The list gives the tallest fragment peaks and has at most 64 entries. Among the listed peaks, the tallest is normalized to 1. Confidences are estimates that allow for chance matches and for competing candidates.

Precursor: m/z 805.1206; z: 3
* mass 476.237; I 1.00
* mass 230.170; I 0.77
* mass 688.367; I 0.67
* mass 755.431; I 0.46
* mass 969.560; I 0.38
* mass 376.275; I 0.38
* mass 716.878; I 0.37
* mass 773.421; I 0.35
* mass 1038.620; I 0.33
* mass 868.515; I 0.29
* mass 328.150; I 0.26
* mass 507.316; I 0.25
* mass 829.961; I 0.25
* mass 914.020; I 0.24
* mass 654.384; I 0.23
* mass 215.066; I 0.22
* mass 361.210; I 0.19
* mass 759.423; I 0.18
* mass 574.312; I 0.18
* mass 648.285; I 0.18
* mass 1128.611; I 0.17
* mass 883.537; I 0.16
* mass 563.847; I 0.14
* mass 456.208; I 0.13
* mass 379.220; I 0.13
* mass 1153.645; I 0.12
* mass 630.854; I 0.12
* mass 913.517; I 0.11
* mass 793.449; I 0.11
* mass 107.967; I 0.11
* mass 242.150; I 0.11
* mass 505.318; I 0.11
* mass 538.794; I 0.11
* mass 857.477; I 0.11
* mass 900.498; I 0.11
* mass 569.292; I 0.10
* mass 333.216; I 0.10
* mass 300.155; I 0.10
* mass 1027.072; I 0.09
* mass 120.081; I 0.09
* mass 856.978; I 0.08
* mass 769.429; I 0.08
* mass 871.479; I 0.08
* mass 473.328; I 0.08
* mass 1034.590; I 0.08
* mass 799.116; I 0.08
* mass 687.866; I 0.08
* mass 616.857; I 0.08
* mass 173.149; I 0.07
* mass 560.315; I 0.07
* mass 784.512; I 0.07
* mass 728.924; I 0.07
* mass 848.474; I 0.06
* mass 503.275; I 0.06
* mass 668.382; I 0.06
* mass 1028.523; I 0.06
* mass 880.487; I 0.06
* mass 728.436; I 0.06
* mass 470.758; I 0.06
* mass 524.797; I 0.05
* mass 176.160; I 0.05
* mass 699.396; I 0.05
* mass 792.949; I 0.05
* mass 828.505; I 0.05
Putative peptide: [TMT6plex]-MN[Deamidated]GDK[TMT6plex]AAIDGIITFMK[TMT6plex] (confident, 99%)
PTMs: a TMT 6/10/11-plex tag on the N-terminus, deamidation on N2, a TMT 6/10/11-plex tag on K5 and a TMT 6/10/11-plex tag on K16; Formula: C99[13C]12H184N21[15N]3O30S2; Mass error: +1.4 ppm; Source protein: Triosephosphate isomerase (E2IQA7); Protein positions: 15-30; Residues the ladder does not order: G3-D4
Annotation: 376.28 [y1], 507.32 [y2], 654.38 [y3], 755.43 [y4], 868.52 [y5], 1038.62 [y7], 1153.65 [y8], 883.54 [y12^2], 969.56 [y14^2], 1027.07 [y15^2], 361.21 [b1], 476.24 [b2], 648.29 [b4], 503.28 [b5^2], 538.79 [b6^2], 574.31 [b7^2], 630.85 [b8^2], 688.37 [b9^2], 716.88 [b10^2], 773.42 [b11^2], 829.96 [b12^2], 880.49 [b13^2], 871.48 [b13-H2O^2], 333.22 [a1], 799.12 [parent-H2O^3], 300.16 [AID internal], 120.08 [Imm-F], 230.17 [intact tag]

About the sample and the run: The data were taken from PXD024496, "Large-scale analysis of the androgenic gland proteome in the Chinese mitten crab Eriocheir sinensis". Sample: Eriocheir sinensis. The sample: material: androgenic gland. Proteins were cut into peptides with trypsin. Fragmentation was carried out by HCD, with Q Exactive HF as the instrument.